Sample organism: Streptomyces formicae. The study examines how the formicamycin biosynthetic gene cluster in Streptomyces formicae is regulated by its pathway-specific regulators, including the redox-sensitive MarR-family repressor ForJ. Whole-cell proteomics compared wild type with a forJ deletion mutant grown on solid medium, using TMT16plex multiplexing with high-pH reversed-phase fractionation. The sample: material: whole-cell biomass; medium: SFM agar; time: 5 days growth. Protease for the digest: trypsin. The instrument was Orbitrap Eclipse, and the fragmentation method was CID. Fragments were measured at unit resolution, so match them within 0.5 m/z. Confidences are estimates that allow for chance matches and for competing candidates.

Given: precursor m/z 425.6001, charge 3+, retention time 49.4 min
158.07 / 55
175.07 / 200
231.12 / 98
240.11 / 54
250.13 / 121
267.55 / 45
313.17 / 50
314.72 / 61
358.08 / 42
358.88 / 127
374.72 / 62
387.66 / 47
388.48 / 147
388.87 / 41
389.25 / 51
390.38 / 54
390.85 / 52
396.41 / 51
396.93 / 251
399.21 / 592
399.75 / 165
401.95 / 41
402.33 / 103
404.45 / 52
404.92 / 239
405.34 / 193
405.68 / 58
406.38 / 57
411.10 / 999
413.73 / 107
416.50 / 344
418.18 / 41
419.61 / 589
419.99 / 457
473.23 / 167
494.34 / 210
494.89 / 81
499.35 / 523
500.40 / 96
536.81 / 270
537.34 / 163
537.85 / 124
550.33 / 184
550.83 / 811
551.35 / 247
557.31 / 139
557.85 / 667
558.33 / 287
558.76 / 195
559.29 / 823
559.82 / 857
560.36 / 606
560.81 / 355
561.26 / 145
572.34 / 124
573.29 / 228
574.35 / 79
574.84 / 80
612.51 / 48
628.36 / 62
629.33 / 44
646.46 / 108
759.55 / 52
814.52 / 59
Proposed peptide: (tmtpro)-RTTLPGGLR [99%]
Formula: C49[13C]7H100N16[15N]2O15
Mass error: -0.5 ppm
Explained intensity: 22%
Bond coverage: 6 of 8
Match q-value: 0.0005
Source protein: Peptidase, M16 family (KY5_5866, A0A291QHC5)
Position in protein: 37-45
Protein's organism: Streptomyces formicae
Stretches of unproven order: none
Explained peaks: 158.07 (y1-17); 175.07 (y1); 231.12 (b1^2); 250.13 (y5^2); 402.33 (y4); 419.61 (precursor-18^3); 494.34 (b7^2); 499.35 (y5); 500.40 (y5 M+1); 550.83 (b8^2); 612.51 (y6); 646.46 (b3-17); 814.52 (y8)